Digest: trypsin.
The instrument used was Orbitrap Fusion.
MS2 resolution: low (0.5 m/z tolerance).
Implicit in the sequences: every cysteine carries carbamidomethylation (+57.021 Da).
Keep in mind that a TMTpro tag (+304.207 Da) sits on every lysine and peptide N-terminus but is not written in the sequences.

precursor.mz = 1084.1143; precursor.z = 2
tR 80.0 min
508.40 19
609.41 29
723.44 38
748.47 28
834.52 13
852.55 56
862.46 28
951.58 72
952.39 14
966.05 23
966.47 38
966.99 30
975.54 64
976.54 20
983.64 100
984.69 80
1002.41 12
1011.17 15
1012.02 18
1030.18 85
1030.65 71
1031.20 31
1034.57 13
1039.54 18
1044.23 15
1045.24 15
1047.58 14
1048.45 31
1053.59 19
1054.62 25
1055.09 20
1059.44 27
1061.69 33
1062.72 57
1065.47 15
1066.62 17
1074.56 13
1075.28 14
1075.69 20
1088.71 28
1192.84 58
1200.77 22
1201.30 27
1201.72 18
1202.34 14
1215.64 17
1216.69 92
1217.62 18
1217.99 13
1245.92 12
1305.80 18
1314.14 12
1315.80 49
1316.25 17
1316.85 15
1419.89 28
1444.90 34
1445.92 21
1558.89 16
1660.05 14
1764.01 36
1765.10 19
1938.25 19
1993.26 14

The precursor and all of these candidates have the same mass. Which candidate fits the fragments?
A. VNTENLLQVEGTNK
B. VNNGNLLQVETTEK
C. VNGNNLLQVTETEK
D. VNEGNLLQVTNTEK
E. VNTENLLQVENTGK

VNTENLLQVENTGK, listed as E.

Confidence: very high
Ion assignments: y2+ (508.40), y3+ (609.41), y4+ (723.44), b4+ (748.47), a5+ or y5-H2O+ (834.52), y5+ (852.55), b5+ (862.46), y6+ (951.58), y6+ isotope (952.39), b6+ (975.54), b6+ isotope (976.54), p-H2O++ (1075.28), b7+ (1088.71), y8+ (1192.84), b8+ (1216.69), b8+ isotope (1217.62), y9+ (1305.80), b9+ (1315.80), y10+ (1419.89), b10+ (1444.90), b10+ isotope (1445.92), b11+ (1558.89), b12+ (1660.05), y13+ (1764.01), y13+ isotope (1765.10)